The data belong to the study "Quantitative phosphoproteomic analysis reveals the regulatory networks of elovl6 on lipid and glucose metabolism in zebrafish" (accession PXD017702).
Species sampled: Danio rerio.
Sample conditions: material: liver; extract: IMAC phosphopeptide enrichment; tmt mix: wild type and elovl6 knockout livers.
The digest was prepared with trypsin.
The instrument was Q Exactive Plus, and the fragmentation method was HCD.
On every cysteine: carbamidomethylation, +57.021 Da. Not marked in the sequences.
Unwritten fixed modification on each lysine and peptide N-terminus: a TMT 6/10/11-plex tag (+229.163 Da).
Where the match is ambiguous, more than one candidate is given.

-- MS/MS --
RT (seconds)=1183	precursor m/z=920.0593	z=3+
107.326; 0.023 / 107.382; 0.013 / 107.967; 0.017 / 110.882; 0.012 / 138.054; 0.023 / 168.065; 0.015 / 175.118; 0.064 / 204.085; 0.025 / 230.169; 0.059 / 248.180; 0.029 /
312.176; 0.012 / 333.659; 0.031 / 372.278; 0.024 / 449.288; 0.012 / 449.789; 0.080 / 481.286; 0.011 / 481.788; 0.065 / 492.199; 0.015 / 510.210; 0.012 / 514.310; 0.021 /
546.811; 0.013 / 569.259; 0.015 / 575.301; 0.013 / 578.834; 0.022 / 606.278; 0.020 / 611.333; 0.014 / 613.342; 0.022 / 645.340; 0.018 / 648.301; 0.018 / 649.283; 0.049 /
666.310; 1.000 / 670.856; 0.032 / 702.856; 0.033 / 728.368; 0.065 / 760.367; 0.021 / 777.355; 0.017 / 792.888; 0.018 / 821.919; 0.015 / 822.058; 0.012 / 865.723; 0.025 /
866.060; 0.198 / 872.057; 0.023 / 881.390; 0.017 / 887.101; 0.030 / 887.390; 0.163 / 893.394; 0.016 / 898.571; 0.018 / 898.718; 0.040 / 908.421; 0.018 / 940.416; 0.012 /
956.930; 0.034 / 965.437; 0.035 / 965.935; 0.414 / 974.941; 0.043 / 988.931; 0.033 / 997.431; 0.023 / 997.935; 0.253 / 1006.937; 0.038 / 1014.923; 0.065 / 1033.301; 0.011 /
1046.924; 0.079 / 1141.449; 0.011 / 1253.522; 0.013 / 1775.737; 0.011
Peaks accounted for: y1 at 175.12 | tag ion at 230.17 | y2 at 312.18 | y5 2+ at 333.66 | b4 2+ at 481.79 | internal-PPCH at 492.20 | y4 at 569.26 | b7-H3PO4 2+ at 645.34 | y5-NH3 at 649.28 | y5 at 666.31 | b8-H3PO4 2+ at 702.86 | b9-H3PO4 2+ at 760.37 | p-H3PO4 3+ at 887.39 | b4-CH4SO at 898.57 | p-CH4SO 3+ at 898.72 | b12-H3PO4 2+ at 940.42 | b13-H3PO4 2+ at 997.94 | b13 2+ at 1046.92 | y9 at 1141.45
Hits:
- M[Oxidation]IKDEES[Phospho]DDECADPPCHR, almost certain
PTMs: oxidation on M1 and phosphorylation on S7
Molecular formula: C102[13C]8H175N28[15N]2O44PS3
Calculated monoisotopic mass: 2757.1487 Da
Cleavages seen: 6 of 17
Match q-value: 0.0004
Protein's organism: Danio rerio
Measured neutral mass: 2757.156 Da
Order not shown by the fragments: M1-D4, E5-D9, E10-D13, P15-C16